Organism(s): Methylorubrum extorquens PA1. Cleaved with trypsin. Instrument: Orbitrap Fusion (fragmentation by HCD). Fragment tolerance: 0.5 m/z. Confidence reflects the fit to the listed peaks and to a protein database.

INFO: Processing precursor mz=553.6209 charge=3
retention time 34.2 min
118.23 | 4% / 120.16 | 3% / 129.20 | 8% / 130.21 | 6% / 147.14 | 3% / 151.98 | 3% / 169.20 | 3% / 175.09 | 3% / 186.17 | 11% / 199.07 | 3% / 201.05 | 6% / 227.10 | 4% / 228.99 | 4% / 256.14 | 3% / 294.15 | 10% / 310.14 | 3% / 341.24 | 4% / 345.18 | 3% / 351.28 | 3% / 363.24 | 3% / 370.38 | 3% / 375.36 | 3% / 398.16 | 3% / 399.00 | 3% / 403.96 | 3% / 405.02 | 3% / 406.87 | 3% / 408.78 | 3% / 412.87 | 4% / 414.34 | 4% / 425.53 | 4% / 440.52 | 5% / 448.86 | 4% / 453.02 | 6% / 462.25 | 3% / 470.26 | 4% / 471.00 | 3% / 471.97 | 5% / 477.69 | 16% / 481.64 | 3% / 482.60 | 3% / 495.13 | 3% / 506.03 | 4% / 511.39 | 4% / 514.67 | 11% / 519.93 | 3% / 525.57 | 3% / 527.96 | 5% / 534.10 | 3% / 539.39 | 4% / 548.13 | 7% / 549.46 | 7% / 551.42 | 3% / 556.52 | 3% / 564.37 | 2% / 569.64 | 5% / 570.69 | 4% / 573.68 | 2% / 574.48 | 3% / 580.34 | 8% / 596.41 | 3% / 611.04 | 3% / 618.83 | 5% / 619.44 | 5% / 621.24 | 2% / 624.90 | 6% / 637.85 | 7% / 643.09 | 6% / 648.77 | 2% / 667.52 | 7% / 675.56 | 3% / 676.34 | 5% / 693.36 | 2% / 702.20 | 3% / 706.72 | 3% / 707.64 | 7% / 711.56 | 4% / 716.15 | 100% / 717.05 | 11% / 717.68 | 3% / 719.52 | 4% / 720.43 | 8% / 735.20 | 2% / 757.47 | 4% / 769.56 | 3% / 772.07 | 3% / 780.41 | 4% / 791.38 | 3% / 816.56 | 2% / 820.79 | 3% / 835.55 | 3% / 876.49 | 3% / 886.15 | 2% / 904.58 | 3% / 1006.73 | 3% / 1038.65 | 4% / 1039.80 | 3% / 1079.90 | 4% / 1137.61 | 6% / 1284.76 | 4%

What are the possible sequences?
[+43.0058]-GQPVRKDDTPEVFK
P(correct): 0.85
Other candidates: other (confidence 0.15)

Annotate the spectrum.
immonium F (120.16), y1 (147.14), b2 (228.99), y2 (294.15), y12+++ (477.69), y13-H2O+++ or y13-NH3+++ (514.67), y5 (619.44), y12++ (716.15), y6 (720.43), y7 (835.55), b10 (1137.61)

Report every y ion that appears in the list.
y1, y2, y5, y6, y7 and y12.

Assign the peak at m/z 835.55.
The signal at m/z 835.55 corresponds to y7, namely the last 7 residues (DTPEVFK), charge 1+.